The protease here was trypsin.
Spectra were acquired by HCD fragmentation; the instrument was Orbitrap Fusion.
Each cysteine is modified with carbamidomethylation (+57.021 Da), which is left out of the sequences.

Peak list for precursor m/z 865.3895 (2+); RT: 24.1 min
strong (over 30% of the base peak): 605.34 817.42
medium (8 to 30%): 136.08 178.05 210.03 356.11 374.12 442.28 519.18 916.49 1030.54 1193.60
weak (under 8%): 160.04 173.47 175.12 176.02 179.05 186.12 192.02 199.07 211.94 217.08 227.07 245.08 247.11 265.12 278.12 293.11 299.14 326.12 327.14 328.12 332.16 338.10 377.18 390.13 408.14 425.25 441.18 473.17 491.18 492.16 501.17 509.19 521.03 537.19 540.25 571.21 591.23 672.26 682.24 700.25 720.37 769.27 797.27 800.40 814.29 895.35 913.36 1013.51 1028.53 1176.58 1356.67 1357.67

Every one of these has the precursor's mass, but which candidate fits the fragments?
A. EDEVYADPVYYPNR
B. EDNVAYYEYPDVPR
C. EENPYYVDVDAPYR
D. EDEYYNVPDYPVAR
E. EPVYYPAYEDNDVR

D, which is EDEYYNVPDYPVAR. Matched fragment ions of the b and y series: 4 for A, 2 for B, 3 for C, 15 for D and 1 for E.

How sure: 99%
Matched peaks: 175.12 y_1, 442.28 y_4, 605.34 y_5, 720.37 y_6, 817.42 y_7, 916.49 y_8, 1030.54 y_9, 1193.60 y_10, 1356.67 y_11, 245.08 b_2, 374.12 b_3, 537.19 b_4, 700.25 b_5, 814.29 b_6, 913.36 b_7, 425.25 y_4-17, 800.40 y_7-17, 1013.51 y_9-17, 1176.58 y_10-17, 227.07 b_2-18, 356.11 b_3-18, 519.18 b_4-18, 682.24 b_5-18, 797.27 b_6-17, 895.35 b_7-18, 217.08 a_2, 509.19 a_4, 672.26 a_5, 265.12 internal EY-28, 278.12 internal YN, 293.11 internal EY, 299.14 internal YY-28, 327.14 internal YY, 377.18 internal YNV, 390.13 internal DEY-18, 408.14 internal DEY, 441.18 internal YYN, 540.25 internal YYNV, 571.21 internal DEYY, 136.08 immonium Y, 1357.67 y_11+i